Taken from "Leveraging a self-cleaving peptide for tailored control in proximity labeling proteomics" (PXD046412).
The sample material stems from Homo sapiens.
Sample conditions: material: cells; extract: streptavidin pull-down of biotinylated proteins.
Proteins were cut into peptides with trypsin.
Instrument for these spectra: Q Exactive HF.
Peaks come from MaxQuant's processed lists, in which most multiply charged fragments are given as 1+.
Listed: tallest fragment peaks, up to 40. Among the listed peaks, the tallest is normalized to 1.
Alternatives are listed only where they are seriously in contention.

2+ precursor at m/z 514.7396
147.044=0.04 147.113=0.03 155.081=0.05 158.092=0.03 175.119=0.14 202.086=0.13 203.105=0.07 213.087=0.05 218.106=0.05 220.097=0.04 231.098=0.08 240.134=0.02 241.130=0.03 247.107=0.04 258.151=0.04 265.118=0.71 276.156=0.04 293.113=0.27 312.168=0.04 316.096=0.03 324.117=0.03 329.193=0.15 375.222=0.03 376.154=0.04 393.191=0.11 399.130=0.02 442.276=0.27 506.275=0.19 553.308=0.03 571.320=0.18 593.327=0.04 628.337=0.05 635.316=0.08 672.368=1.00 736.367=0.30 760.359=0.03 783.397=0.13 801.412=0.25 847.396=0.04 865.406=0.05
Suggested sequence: YETELAM[Oxidation]R
How sure: almost certain, 98%
Runners-up: none found
Modifications: oxidation on M7
Molecular formula: C43H69N11O16S
Matched intensity: 77%
Protein: Keratin, type I cytoskeletal 18 (KRT18, P05783)
Residues: 168-175
Species: Homo sapiens
Neutral mass: 1027.465 Da
Order taken from the database: A6-M7
Assignments:
147.044=0.04(unassigned) 147.113=0.03(unassigned) 155.081=0.05(unassigned) 158.092=0.03(y1-NH3) 175.119=0.14(y1) 202.086=0.13(unassigned) 203.105=0.07(unassigned) 213.087=0.05(unassigned) 218.106=0.05(unassigned) 220.097=0.04(unassigned) 231.098=0.08(unassigned) 240.134=0.02(unassigned) 241.130=0.03(unassigned) 247.107=0.04(unassigned) 258.151=0.04(unassigned) 265.118=0.71(a2) 276.156=0.04(unassigned) 293.113=0.27(b2) 312.168=0.04(unassigned) 316.096=0.03(unassigned) 324.117=0.03(unassigned) 329.193=0.15(y3-CH4SO) 375.222=0.03(unassigned) 376.154=0.04(b3-H2O) 393.191=0.11(y3) 399.130=0.02(unassigned) 442.276=0.27(y4-CH4SO) 506.275=0.19(y4) 553.308=0.03(unassigned) 571.320=0.18(y5-CH4SO) 593.327=0.04(unassigned) 628.337=0.05(unassigned) 635.316=0.08(y5) 672.368=1.00(y6-CH4SO) 736.367=0.30(y6) 760.359=0.03(unassigned) 783.397=0.13(unassigned) 801.412=0.25(y7-CH4SO) 847.396=0.04(y7-H2O) 865.406=0.05(y7)